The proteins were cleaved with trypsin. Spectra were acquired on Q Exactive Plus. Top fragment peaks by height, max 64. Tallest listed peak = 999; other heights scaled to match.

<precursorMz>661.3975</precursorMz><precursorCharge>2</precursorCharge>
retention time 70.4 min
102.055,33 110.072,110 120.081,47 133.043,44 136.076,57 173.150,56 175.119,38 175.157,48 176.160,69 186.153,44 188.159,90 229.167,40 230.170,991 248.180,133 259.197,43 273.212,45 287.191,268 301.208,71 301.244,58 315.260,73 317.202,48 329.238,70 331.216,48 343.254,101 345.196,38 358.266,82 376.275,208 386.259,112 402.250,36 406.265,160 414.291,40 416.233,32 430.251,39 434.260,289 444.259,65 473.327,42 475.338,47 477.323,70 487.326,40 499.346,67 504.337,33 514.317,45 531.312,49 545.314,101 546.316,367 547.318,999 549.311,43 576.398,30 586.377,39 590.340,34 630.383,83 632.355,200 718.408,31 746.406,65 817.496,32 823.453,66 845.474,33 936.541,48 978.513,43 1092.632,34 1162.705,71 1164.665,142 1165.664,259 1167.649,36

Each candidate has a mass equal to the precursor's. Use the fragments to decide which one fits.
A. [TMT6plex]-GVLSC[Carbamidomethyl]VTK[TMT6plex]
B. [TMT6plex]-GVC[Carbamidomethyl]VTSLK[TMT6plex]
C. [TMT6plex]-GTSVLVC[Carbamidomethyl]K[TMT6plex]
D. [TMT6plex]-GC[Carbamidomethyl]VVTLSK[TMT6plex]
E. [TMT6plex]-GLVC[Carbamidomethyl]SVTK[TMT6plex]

The answer is A. b and y ions matched in the spectrum: 10 for A, 6 for B, 2 for C, 4 for D and 8 for E.

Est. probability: 0.99
Peak annotations:
y1 376.275
y2 477.323
y5 823.453
y6 936.541
b1 287.191
b2 386.259
b3 499.346
b4 586.377
b5 746.406
b6 845.474
y4-H2O 718.408
a1 259.197
a2 358.266
immonium C(cam) 133.043
whole tag 230.170